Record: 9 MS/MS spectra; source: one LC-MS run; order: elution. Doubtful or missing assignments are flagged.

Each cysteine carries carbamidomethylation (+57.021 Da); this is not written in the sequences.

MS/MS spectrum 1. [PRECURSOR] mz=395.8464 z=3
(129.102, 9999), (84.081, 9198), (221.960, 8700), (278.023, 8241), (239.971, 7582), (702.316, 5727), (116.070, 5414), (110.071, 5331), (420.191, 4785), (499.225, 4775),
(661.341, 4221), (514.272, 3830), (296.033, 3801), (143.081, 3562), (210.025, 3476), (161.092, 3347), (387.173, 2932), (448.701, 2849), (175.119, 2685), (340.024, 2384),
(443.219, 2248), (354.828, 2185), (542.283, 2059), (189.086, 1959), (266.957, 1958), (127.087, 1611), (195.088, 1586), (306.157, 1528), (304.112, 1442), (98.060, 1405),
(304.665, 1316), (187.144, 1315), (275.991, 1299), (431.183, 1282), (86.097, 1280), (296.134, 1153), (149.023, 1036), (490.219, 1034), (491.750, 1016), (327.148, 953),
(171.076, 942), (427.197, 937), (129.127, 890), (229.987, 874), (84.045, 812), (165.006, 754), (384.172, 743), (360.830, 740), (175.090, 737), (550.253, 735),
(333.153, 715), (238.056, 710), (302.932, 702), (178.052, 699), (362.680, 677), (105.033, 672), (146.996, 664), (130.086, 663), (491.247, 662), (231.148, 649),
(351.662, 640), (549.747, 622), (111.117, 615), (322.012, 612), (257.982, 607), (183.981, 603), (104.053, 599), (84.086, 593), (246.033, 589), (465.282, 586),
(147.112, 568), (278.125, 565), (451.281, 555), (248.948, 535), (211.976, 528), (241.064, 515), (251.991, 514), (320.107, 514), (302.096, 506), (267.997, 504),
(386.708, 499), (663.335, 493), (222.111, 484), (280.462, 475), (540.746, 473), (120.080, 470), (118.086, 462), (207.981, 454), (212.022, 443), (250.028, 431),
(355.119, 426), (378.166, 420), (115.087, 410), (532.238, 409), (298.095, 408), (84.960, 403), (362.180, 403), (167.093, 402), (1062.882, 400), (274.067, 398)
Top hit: STTGHCVHMR, very high, 99%
Ions assigned:
y(1) +R 175.119
y(2) +M 306.157
y(3) +H 443.219
y(3)++ 222.111
y(4) +V 542.283
y(5) +C 702.316
y(5)++ 351.662
y(6)++ +H 420.191
y(7)++ +G 448.701
y(8)++ +T 499.225
y(8)+++ 333.153
y(9)++ +T 549.747
b(2) +ST 189.086
y(8)-H2O++ 490.219
y(9)-H2O++ 540.746
b(2)-H2O 171.076
a(2) 161.092
int(TGH-H2O) 278.125
int(TGH) 296.134
int(GHC) 355.119
immonium M 104.053
immonium H 110.071
y(9)++ isotope 550.253

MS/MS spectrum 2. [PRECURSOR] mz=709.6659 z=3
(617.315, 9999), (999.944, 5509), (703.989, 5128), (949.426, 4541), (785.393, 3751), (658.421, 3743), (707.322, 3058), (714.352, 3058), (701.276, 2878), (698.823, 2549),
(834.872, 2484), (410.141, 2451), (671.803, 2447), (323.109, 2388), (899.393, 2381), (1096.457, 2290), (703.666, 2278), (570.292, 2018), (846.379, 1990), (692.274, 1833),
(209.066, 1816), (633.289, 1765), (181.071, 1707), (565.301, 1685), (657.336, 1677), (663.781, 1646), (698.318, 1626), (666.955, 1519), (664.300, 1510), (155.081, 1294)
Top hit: KTTQSGQMSGEGKAGPPGGSSR plus a sodium ion in place of a proton (+21.982 Da), site not determined, low, 40%
Ions assigned:
y(7) 657.336
y(8) +G 714.352
y(9) +A 785.393
y(14)++ 633.289
y(15)++ +M 698.823
y(18)++ +SGQ 834.872
y(21)++ +TTQ 999.944
b(9) 949.426
b(13)++ 671.803
b(14)++ +A 707.322
b(14)-H2O++ 698.318
p-H2O+++ 703.666
p-NH3+++ 703.989
int(GP) 155.081

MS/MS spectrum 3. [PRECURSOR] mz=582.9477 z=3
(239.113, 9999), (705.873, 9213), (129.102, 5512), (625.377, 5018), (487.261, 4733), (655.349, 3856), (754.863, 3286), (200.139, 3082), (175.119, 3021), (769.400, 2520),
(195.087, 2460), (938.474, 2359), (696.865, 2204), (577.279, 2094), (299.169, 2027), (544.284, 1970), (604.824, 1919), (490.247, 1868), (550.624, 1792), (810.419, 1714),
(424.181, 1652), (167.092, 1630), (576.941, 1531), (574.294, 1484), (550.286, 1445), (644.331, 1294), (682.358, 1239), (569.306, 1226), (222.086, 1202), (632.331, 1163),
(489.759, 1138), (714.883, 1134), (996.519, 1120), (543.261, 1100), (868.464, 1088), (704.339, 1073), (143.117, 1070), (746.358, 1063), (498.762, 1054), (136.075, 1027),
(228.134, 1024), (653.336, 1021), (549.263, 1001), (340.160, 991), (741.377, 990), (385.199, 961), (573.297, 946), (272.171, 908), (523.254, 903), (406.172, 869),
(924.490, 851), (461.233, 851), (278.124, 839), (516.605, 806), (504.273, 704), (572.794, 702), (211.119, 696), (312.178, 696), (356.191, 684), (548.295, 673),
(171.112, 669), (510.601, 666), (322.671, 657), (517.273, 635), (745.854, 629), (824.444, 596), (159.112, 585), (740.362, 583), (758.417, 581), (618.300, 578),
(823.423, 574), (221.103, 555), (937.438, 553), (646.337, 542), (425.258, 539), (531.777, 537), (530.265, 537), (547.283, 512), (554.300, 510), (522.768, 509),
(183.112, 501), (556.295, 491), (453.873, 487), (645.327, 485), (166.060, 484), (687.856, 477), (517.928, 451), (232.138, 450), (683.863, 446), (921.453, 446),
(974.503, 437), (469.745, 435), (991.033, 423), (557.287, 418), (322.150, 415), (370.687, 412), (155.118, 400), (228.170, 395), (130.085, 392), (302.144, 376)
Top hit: THTTALAGRSPS(ph)PASGR, moderate, 65%; else THTTALAGRS(ph)PSPASGR, very low, 25%
Ions assigned for the leading candidate:
y(1) +R 175.119
y(2) +G 232.138
y(5) +PAS 487.261
y(12)++ 618.300
y(14)++ +TA 704.339
y(15)++ +T 754.863
y(16)+++ +H 549.263
b(2) +TH 239.113
b(3) +T 340.160
b(10) 996.519
b(10)++ 498.762
y(3)-NH3 302.144
y(7)-H3PO4 653.336
y(8)-H3PO4 740.362
y(8)-H3PO4++ 370.687
y(12)-H3PO4++ 569.306
y(13)-H3PO4++ 604.824
y(14)-H3PO4++ 655.349
y(15)-H3PO4++ 705.873
y(15)-H2O++ 745.854
b(2)-H2O 221.103
b(3)-H2O 322.150
b(10)-H2O++ 489.759
b(10)-NH3++ 490.247
a(2) 211.119
p-H3PO4+++ 550.286
p-H2O+++ 576.941
p-H3PO4+++ isotope 550.624
p-H2O+++ isotope 577.279
y(15)-H2O++ isotope 746.358

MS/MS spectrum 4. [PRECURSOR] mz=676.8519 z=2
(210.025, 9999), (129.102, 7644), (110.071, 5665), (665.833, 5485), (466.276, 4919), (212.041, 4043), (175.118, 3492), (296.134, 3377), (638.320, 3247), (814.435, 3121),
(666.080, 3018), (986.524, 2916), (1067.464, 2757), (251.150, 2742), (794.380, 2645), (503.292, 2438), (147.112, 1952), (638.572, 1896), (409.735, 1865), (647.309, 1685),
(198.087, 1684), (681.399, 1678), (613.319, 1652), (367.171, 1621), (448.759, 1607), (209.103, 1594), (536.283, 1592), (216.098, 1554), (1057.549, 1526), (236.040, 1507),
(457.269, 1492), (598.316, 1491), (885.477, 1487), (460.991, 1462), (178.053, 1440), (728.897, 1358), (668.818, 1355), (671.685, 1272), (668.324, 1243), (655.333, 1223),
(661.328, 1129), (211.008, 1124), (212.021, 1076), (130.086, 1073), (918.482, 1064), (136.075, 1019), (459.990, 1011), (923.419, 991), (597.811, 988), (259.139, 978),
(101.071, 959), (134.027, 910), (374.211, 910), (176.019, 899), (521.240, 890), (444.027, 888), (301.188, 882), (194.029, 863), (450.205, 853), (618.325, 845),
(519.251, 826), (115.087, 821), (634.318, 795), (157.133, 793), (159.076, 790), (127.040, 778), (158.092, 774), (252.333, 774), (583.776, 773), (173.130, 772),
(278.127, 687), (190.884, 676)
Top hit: SAHATAPVN(deam)IAGSR, very high, 98%
Ions assigned:
y(1) +R 175.118
y(5) 503.292
y(6) +N(deam) 618.325
y(8) +PV 814.435
y(9) +A 885.477
y(10) +T 986.524
y(12)++ +HA 597.811
b(2) +SA 159.076
b(3) +H 296.134
b(4) +A 367.171
y(1)-NH3 158.092
b(3)-H2O 278.127
b(5)-H2O 450.205
b(6)-H2O 521.240
int(AGS-H2O) 198.087
int(AGS) 216.098
immonium H 110.071

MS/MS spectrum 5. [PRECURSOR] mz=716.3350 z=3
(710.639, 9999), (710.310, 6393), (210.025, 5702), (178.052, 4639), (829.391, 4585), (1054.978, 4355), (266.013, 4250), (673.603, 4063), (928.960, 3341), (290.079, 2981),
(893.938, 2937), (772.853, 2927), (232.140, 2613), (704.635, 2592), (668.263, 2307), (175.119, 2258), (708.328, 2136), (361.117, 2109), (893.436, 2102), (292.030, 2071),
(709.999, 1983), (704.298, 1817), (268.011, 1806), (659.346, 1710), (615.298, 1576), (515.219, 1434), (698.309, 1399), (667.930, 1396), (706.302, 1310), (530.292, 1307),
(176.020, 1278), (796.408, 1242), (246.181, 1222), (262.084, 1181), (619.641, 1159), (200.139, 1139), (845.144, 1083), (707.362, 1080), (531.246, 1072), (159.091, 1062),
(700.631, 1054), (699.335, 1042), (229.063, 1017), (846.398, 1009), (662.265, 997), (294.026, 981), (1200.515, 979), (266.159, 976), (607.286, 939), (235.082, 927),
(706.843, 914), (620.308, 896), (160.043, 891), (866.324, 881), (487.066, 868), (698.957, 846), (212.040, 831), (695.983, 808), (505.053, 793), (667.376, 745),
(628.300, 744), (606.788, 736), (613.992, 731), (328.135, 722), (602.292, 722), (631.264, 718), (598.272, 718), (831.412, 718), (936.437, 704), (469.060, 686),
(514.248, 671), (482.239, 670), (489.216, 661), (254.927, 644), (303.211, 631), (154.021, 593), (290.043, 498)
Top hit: CEAKLEGEHERDLESTSR isolated at M+1, high, 90%
Ions assigned:
y(1) +R 175.119
y(8)++ 482.239
y(10)++ +HE 615.298
y(12)++ +GE 708.328
y(13)++ +E 772.853
y(14)++ +L 829.391
y(15)++ +K 893.436
y(16)++ +A 928.960
y(16)+++ 619.641
b(2) +CE 290.079
b(3) +A 361.117
b(4) +K 489.216
b(5) +L 602.292
y(10)-NH3++ 606.788
y(12)-H2O++ 699.335
a(2) 262.084
p-H2O+++ 709.999
p-NH3+++ 710.310
y(10)-NH3++ isotope 607.286
p-NH3+++ isotope 710.639
y(15)++ isotope 893.938

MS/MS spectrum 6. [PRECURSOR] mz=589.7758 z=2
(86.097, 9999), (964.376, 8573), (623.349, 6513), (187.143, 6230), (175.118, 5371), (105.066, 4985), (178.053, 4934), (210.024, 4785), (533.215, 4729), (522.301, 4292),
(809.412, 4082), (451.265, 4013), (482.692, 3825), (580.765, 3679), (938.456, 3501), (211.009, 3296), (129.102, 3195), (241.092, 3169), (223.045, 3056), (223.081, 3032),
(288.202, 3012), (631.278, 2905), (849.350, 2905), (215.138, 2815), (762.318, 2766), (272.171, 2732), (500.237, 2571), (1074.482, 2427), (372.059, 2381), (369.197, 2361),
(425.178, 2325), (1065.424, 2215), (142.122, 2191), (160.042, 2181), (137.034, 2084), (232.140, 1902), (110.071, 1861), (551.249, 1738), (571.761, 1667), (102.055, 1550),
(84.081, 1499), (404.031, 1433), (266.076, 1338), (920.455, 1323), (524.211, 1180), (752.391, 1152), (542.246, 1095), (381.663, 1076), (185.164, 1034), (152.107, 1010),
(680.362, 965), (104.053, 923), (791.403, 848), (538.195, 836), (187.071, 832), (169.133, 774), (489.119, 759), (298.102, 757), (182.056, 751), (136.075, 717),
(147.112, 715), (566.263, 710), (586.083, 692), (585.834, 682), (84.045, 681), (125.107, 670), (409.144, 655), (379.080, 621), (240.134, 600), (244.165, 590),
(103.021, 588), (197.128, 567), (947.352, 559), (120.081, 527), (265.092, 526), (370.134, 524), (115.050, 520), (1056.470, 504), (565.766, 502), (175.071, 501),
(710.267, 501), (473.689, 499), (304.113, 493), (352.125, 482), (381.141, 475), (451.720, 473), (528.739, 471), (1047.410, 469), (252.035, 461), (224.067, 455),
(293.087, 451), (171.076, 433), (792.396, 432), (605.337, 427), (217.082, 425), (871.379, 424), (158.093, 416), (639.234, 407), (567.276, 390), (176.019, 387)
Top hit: SH(ox)EGETAYIR, moderate, 75%
Ions assigned:
y(1) +R 175.118
y(2) +I 288.202
y(3) +Y 451.265
y(4) +A 522.301
y(5) +T 623.349
y(6) +E 752.391
y(7) +G 809.412
y(8) +E 938.456
b(2) +SH(ox) 241.092
b(3) +E 370.134
y(1)-NH3 158.093
y(5)-H2O 605.337
y(7)-H2O 791.403
y(9)-NH3 1074.482
b(2)-H2O 223.081
b(3)-H2O 352.125
b(4)-H2O 409.144
b(6)-H2O 639.234
b(7)-H2O 710.267
p-H2O++ 580.765
immonium E-H2O 84.045
immonium L/I 86.097
immonium E 102.055
immonium H 110.071
immonium Y 136.075

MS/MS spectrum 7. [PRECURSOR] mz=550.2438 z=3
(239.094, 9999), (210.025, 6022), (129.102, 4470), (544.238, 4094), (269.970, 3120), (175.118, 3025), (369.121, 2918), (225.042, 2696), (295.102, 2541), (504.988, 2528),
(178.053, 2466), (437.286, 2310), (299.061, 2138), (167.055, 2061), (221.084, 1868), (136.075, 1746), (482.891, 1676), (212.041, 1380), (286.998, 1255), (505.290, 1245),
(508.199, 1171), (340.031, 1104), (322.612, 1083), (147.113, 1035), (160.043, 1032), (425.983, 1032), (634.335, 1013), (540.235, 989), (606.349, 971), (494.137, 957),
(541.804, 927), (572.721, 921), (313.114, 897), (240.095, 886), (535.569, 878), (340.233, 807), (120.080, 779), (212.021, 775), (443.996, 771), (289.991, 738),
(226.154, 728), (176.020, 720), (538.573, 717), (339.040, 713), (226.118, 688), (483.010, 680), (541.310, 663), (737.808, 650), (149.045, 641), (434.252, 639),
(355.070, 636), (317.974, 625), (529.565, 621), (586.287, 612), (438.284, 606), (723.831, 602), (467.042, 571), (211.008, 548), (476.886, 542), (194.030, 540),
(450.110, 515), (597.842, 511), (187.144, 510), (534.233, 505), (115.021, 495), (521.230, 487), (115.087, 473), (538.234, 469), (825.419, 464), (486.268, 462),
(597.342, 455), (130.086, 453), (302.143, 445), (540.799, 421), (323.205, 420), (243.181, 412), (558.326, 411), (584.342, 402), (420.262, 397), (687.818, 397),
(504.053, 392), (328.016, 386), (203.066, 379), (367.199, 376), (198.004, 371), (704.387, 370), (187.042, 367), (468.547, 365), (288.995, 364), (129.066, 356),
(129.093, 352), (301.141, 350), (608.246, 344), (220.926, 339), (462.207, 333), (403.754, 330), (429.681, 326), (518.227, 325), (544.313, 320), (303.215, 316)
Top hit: SDTSSKEIEEAMKR with a calcium ion in place of two protons (+37.947 Da) (unlocalised), low, 40%
Ions assigned:
y(1) +R 175.118
y(2) +K 303.215
y(3) +M 434.252
y(4) +A 505.290
y(5) +E 634.335
y(9)++ 586.287
y(12)++ +TSS 723.831
y(12)+++ 482.891
y(13)+++ +D 521.230
b(2) +SD 203.066
b(9)++ 508.199
b(10)++ +E 572.721
b(11)++ +A 608.246
b(13)++ +MK 737.808
p-H2O+++ 544.238

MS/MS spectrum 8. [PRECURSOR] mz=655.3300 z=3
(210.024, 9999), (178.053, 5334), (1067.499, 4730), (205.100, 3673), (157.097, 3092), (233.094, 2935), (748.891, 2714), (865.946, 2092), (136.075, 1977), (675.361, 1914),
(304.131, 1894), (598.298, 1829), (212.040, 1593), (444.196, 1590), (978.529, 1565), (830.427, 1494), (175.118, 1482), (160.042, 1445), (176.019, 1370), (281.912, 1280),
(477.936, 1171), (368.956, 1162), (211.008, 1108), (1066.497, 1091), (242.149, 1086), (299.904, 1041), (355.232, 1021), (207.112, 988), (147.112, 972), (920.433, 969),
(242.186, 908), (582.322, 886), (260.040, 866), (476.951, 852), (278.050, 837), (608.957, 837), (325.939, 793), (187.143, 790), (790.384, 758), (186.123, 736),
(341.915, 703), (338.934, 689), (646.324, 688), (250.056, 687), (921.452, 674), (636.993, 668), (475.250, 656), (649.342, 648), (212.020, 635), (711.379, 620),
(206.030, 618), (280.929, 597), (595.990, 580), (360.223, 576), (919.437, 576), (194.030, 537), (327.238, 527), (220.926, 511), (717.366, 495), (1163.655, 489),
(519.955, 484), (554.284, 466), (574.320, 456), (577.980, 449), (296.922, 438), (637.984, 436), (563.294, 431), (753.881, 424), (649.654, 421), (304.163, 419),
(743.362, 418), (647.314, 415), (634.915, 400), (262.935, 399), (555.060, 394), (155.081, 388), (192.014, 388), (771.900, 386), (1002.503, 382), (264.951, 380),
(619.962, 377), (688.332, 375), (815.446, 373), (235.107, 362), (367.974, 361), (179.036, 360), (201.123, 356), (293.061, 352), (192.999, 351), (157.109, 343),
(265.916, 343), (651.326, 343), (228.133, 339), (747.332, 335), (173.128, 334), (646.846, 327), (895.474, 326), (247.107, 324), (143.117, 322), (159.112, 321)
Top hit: TMAYFGEGKGPIHVDNVK isolated at M+1, very high, 99%
Ions assigned:
y(1) +K 147.112
y(3) +NV 360.223
y(4) +D 475.250
y(5) +V 574.320
y(6) +H 711.379
y(9) +GPI 978.529
y(11) +GK 1163.655
y(11)++ 582.322
y(12)++ +E 646.846
y(13)++ +G 675.361
y(14)++ +F 748.891
y(15)++ +Y 830.427
y(16)++ +A 865.946
b(2) +TM 233.094
b(3) +A 304.131
a(2) 205.100
immonium Y 136.075

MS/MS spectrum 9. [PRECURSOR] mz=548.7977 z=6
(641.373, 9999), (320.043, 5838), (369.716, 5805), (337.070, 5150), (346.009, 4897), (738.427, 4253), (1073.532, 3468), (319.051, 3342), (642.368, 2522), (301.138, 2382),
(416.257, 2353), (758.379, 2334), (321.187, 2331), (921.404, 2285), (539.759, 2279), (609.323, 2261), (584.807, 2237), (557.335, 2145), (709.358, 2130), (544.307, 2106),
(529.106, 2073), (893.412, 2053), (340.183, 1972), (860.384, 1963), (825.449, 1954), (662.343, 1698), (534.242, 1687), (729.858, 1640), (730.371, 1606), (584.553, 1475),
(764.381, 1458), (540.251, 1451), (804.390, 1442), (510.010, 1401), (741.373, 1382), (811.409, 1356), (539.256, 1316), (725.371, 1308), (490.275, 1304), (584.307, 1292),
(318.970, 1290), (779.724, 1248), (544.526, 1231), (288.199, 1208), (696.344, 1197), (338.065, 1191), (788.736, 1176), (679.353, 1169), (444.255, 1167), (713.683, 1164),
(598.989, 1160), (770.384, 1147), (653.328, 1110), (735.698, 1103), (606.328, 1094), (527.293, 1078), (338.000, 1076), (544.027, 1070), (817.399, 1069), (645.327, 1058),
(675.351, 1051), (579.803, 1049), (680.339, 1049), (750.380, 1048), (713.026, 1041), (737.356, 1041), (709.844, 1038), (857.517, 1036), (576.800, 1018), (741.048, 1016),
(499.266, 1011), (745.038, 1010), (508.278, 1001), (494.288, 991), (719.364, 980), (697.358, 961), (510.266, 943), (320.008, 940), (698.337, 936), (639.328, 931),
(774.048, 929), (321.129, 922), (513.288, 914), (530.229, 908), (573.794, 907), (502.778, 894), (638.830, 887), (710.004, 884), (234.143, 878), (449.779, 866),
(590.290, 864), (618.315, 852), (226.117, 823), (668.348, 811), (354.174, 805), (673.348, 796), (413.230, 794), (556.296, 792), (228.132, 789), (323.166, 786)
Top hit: INTARPGGGRPGWEHSNKLGYLVSPPQQIR isolated at M+2, high, 85%
Ions assigned:
y(2) +IR 288.199
y(3) +Q 416.257
y(5) +PQ 641.373
y(5)++ 321.187
y(6) +P 738.427
y(6)++ 369.716
y(7) +S 825.449
y(7)++ 413.230
b(2) +IN 228.132
b(14)++ 725.371
b(18)+++ 639.328
b(21)+++ +LGY 750.380
y(4)-NH3 527.293
int(PQQ) 354.174

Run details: Species listed for the study: Homo sapiens and Mus musculus. The digesting enzyme was trypsin. Which instrument? Q Exactive.